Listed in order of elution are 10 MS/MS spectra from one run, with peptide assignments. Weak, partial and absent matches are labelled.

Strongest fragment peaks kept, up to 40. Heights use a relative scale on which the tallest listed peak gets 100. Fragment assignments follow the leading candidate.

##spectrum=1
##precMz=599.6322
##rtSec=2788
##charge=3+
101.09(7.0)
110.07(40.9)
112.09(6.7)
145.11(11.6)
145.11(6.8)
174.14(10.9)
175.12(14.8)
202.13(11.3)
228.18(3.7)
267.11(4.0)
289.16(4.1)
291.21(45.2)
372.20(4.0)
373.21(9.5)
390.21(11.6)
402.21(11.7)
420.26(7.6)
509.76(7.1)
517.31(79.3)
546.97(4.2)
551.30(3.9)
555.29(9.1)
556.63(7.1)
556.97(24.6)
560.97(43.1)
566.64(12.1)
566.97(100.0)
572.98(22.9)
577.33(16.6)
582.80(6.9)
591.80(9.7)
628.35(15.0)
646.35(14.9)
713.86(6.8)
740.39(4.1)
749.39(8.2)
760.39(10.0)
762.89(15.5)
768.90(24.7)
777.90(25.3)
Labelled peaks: 566.97 = parent-H3PO4 3+ | 517.31 = y3 | 291.21 = y1 | 110.07 = imm H | 577.33 = y8 2+ | 628.35 = y4-H2O | 646.35 = y4 | 402.21 = b7-H3PO4 2+ | 390.21 = b3 | 145.11 = intact tag | 202.13 = b1 | 174.14 = a1 | 591.80 = b10-H3PO4 2+ | 749.39 = y12-H3PO4 2+ | 420.26 = y2 | 112.09 = imm R-NH3 | 289.16 = b2 | 267.11 = internal-HE | 372.20 = b3-H2O
Possible sequences:
  (itraq4)-GSTSS(ph)TRLHEPEK(itraq4) [weak]
  (itraq4)-GSTS(ph)STRLHEPEK(itraq4) [very weak]
Precursor neutral mass: 1795.875 Da

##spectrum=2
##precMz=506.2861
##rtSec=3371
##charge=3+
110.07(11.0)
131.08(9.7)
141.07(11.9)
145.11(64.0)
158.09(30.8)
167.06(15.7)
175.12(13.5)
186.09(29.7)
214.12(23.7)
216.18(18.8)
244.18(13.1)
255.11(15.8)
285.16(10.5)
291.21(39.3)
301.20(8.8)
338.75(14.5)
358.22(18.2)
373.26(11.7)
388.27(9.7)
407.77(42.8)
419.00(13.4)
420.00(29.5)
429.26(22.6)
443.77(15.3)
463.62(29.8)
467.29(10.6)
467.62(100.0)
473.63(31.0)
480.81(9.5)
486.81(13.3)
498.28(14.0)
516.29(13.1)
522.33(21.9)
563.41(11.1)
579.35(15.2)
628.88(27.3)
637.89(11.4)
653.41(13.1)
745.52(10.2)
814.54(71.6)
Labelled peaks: 145.11 = intact tag | 291.21 = y1 | 473.63 = parent-H3PO4 3+ | 429.26 = b3 | 216.18 = a1 | 358.22 = b2 | 338.75 = y3 2+ | 498.28 = b4-H2O | 516.29 = b4 | 244.18 = b1 | 373.26 = y4-H3PO4 2+ | 563.41 = y2 | 745.52 = y4-H3PO4
Possible sequences:
  (itraq4)-VNASASS(ph)LK(itraq4)K(itraq4) [strong]
Elemental formula: C54[13C]9H114N16[15N]3O21P
Precursor neutral mass: 1515.836 Da
Order taken from the database: A5-S7

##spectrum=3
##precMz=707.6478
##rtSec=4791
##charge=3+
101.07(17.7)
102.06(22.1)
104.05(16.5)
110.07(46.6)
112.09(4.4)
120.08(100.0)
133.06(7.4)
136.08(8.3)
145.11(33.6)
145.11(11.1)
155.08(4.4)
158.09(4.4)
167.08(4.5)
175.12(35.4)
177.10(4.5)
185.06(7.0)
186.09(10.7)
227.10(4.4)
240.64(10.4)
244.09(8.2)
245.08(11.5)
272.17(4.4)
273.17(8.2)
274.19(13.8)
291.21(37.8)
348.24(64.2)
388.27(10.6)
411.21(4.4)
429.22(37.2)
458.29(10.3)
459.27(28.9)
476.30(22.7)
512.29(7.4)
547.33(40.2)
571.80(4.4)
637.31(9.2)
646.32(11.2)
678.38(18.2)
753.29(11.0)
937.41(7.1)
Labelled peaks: 120.08 = imm F | 348.24 = y2 | 547.33 = y4 | 291.21 = y1 | 429.22 = b3-H3PO4 | 145.11 = intact tag | 459.27 = y3-NH3 | 476.30 = y3 | 102.06 = imm E | 678.38 = y5 | 101.07 = imm Q | 104.05 = imm M | 274.19 = y1-NH3 | 245.08 = internal-DE | 753.29 = b5 | 186.09 = internal-GQ | 458.29 = y3-H2O | 244.09 = internal-QD | 273.17 = b1 | 158.09 = internal-GQ-CO | 227.10 = internal-PE
Possible sequences:
  (itraq4)-QSS(ph)PEGQDEGGFMAQGK(itraq4) [moderate]
  (itraq4)-QS(ph)SPEGQDEGGFMAQGK(itraq4) [very weak]
Precursor neutral mass: 2119.922 Da

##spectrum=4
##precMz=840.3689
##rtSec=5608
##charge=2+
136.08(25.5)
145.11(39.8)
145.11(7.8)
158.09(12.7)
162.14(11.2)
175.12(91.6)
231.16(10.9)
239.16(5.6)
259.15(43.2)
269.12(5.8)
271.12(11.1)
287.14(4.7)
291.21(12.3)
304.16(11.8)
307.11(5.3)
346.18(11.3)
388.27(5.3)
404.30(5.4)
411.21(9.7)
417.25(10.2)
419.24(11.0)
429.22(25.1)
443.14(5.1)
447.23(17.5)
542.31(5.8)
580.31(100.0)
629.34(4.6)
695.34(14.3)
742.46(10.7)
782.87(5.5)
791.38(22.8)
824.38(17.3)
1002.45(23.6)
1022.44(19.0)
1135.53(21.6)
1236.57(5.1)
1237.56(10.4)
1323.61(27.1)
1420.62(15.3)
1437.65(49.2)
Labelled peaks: 580.31 = y4 | 175.12 = y1 | 259.15 = b1 | 145.11 = intact tag | 1323.61 = y11-H3PO4 | 136.08 = imm Y | 429.22 = b3-H2O | 1002.45 = b8-H3PO4 | 791.38 = parent-H3PO4 2+ | 1135.53 = y9-H3PO4 | 1022.44 = y8-H3PO4 | 447.23 = b3 | 824.38 = y6 | 695.34 = y5 | 158.09 = y1-NH3 | 304.16 = y2 | 346.18 = b2 | 419.24 = a3 | 231.16 = a1 | 417.25 = y3 | 542.31 = b4-H2O | 1236.57 = y10-H3PO4 | 287.14 = y2-NH3 | 629.34 = b5-H3PO4
Possible sequences:
  (itraq4)-NSTLS(ph)EEDYIER [very strong]
Elemental formula: C64[13C]3H107N17[15N]O30P
Precursor neutral mass: 1678.723 Da
Order taken from the database: L4-E6

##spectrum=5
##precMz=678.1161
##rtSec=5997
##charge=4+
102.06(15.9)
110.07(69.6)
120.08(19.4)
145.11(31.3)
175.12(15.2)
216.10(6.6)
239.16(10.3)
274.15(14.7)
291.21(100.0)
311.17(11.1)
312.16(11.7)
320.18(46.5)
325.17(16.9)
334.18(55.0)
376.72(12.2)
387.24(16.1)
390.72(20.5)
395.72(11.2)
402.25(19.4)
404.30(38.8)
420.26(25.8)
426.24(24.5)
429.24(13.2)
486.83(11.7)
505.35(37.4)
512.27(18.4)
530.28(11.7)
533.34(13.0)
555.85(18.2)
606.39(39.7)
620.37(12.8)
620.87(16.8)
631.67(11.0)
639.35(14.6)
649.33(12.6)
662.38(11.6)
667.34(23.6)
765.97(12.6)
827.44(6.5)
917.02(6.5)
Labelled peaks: 291.21 = y1 | 110.07 = imm H | 334.18 = b4 2+ | 606.39 = y4 | 404.30 = y2 | 505.35 = y3 | 145.11 = intact tag | 426.24 = b6 2+ | 667.34 = b4 | 390.72 = b5 2+ | 402.25 = internal-K(itraq4)E | 120.08 = imm F | 512.27 = b3-H2O | 325.17 = b4-H2O 2+ | 102.06 = imm E | 639.35 = a4 | 429.24 = b2 | 649.33 = b4-H2O | 530.28 = b3 | 216.10 = internal-SQ
Possible sequences:
  (itraq4)-HFTHLASQLS(ph)K(itraq4)EENITTLK(itraq4) [weak]
  (itraq4)-HFTHLAS(ph)QLSK(itraq4)EENITTLK(itraq4) [weak]
Precursor neutral mass: 2708.435 Da

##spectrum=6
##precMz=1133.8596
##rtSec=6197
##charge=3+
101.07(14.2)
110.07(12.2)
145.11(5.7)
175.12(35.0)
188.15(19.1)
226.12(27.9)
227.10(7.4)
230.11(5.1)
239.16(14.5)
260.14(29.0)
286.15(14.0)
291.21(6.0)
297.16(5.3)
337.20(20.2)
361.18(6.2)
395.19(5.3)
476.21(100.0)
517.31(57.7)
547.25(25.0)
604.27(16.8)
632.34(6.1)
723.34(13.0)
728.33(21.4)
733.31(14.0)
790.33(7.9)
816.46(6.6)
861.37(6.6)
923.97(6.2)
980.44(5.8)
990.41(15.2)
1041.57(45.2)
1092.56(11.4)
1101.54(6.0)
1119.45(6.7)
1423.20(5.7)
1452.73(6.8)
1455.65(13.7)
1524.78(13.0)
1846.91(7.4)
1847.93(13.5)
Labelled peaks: 476.21 = b3 | 517.31 = y4 | 1041.57 = y9 | 175.12 = y1 | 260.14 = b1 | 226.12 = internal-PQ | 547.25 = b4 | 728.33 = b13-H3PO4 2+ | 604.27 = b5 | 990.41 = b9 | 101.07 = imm Q | 733.31 = b6 | 286.15 = y2-NH3 | 1455.65 = b13-H3PO4 | 790.33 = b7 | 227.10 = internal-EP | 1452.73 = y13 | 1119.45 = b10 | 861.37 = b8 | 816.46 = y7 | 923.97 = y17 2+ | 361.18 = b2 | 632.34 = y5 | 395.19 = internal-PPEA | 297.16 = internal-APQ
Possible sequences:
  (itraq4)-DTDAGEGAEEPRT(ph)PPEAPQGEPQALDTLQR [very strong]
Elemental formula: C135[13C]3H220N40[15N]O57P
Precursor neutral mass: 3398.557 Da
Order taken from the database: P11-T13, P14-A17, P18-E21, P22-Q23, A24-L25, T27-Q29

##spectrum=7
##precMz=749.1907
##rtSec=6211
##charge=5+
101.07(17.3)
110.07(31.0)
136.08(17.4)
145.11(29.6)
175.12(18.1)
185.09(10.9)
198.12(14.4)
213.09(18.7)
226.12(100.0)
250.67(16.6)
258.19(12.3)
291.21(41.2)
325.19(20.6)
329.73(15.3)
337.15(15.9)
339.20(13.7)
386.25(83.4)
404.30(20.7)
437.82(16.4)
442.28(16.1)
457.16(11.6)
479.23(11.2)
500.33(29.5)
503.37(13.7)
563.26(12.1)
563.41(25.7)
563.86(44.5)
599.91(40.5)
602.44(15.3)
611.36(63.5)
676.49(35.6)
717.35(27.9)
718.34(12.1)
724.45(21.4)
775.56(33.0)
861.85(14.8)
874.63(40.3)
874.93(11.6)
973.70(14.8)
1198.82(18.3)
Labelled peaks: 226.12 = internal-QP | 386.25 = b2 | 611.36 = b4 | 291.21 = y1 | 599.91 = y8 2+ | 874.63 = y5 | 676.49 = y3 | 775.56 = y4 | 110.07 = imm H | 145.11 = intact tag | 563.41 = y2 | 724.45 = b5 | 325.19 = internal-PQV | 213.09 = internal-PD | 1198.82 = y8 | 101.07 = imm Q | 437.82 = y5 2+ | 973.70 = y6 | 198.12 = internal-QP-CO | 339.20 = internal-PQL | 258.19 = b1 | 457.16 = internal-PDED | 185.09 = internal-PD-CO
Possible sequences:
  (itraq4)-IQPQLPDEDGNHS(ph)DK(itraq4)EDEQPQVVVLK(itraq4)K(itraq4) [strong]
Elemental formula: C148[13C]12H262N41[15N]4O55P
Precursor neutral mass: 3740.917 Da
Order taken from the database: P3-Q4, P6-Q19, P20-Q21

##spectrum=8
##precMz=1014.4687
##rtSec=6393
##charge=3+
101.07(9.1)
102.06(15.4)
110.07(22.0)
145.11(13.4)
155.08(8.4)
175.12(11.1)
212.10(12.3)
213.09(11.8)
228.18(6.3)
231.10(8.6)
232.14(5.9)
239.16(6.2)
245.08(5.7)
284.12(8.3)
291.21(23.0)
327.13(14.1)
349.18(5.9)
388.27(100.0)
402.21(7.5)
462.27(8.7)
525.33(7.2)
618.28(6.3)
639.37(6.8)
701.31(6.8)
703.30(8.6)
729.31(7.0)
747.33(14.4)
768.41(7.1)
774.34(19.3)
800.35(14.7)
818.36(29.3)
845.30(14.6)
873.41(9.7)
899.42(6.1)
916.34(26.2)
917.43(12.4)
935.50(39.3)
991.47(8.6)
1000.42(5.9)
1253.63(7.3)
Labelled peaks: 388.27 = y2 | 818.36 = b7-H3PO4 | 916.34 = b7 | 291.21 = y1 | 110.07 = imm H | 102.06 = imm E | 845.30 = b6 | 747.33 = b6-H3PO4 | 145.11 = intact tag | 917.43 = b8-H3PO4 | 213.09 = internal-TE-H2O | 101.07 = imm Q | 231.10 = internal-TE | 402.21 = b3-H3PO4 | 1253.63 = y9 | 525.33 = y3 | 768.41 = y5 | 639.37 = y4 | 618.28 = b5-H3PO4 | 232.14 = b1 | 245.08 = internal-DE
Possible sequences:
  (itraq4)-STS(ph)SEEAVATEAGGSSLDELQENHPK(itraq4) [weak]
  (itraq4)-STSS(ph)EEAVATEAGGSSLDELQENHPK(itraq4) [very weak]
  (itraq4)-ST(ph)SSEEAVATEAGGSSLDELQENHPK(itraq4) [very weak]
Precursor neutral mass: 3040.384 Da

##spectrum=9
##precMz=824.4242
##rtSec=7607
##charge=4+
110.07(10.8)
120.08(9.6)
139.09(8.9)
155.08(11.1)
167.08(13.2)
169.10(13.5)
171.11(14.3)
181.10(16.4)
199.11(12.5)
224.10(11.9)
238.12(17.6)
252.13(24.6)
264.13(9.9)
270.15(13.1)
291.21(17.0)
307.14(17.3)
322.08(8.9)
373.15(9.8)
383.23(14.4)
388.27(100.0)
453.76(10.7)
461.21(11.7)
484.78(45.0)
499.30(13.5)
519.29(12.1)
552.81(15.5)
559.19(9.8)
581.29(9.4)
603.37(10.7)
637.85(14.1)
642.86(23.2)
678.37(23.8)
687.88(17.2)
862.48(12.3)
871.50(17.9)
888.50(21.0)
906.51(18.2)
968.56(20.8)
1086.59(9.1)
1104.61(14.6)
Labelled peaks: 388.27 = y2 | 484.78 = y8 2+ | 252.13 = internal-PPG | 678.37 = b11-H3PO4 2+ | 642.86 = b10-H3PO4 2+ | 888.50 = b6-H2O | 968.56 = y8 | 906.51 = b6 | 871.50 = y7 | 291.21 = y1 | 181.10 = internal-TP-H2O | 552.81 = b8 2+ | 1104.61 = b8 | 171.11 = internal-TP-CO | 499.30 = y3-H2O | 169.10 = internal-AP | 199.11 = internal-TP | 519.29 = y9-H3PO4 2+ | 155.08 = internal-PG | 603.37 = b3 | 453.76 = b6 2+ | 581.29 = internal-PPGSLE
Possible sequences:
  (itraq4)-K(itraq4)ADTTTPTPT(ph)AILAPGSPAS(ph)PPGSLEPK(itraq4) [weak]
  (itraq4)-K(itraq4)ADTTTPTPT(ph)AILAPGS(ph)PASPPGSLEPK(itraq4) [very weak]
  (itraq4)-K(itraq4)ADTTTPTPTAILAPGS(ph)PAS(ph)PPGSLEPK(itraq4) [very weak]
Precursor neutral mass: 3293.668 Da

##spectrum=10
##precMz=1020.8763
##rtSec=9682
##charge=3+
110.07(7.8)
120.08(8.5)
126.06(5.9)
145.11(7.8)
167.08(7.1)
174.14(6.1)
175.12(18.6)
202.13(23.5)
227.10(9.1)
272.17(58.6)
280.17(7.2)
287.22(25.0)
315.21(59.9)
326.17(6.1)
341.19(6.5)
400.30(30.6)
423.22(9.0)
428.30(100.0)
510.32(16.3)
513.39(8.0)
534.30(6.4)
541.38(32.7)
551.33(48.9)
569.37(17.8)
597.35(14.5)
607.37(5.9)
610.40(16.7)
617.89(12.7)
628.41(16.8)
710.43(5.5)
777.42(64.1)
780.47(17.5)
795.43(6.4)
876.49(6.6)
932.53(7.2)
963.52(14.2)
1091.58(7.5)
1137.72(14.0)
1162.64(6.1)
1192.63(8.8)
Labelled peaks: 428.30 = b3 | 777.42 = y7-H3PO4 | 315.21 = b2 | 272.17 = y2 | 551.33 = y5-H3PO4 | 541.38 = b4 | 400.30 = a3 | 287.22 = a2 | 202.13 = b1 | 175.12 = y1 | 569.37 = b9-H3PO4 2+ | 780.47 = b13-H3PO4 2+ | 628.41 = b5 | 610.40 = b5-H2O | 963.52 = y9-H3PO4 | 1137.72 = b9-H3PO4 | 617.89 = b10-H3PO4 2+ | 227.10 = internal-PE | 423.22 = internal-PPID | 1192.63 = y11-H3PO4 | 513.39 = a4 | 145.11 = intact tag | 1091.58 = y10-H3PO4 | 876.49 = y8-H3PO4 | 341.19 = y3-H3PO4 | 326.17 = internal-PID | 174.14 = a1
Possible sequences:
  (itraq4)-GILISPAK(itraq4)S(ph)PPIDLTQSVPEPLS(ph)PR [strong]
Elemental formula: C126[13C]6H224N32[15N]2O44P2
Precursor neutral mass: 3059.607 Da
Order taken from the database: P6-S23

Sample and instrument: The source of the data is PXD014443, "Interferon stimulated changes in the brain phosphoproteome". Species sampled: Mus musculus. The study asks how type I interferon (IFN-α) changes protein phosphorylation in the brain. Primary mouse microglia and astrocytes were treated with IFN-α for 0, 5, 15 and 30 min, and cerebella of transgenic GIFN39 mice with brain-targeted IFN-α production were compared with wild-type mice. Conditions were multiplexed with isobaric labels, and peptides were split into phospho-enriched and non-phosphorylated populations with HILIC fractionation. Recorded for this sample: material: primary astrocytes; extract: singly phosphorylated peptides; fraction: 2. Digested with trypsin. Source instrument: Q Exactive.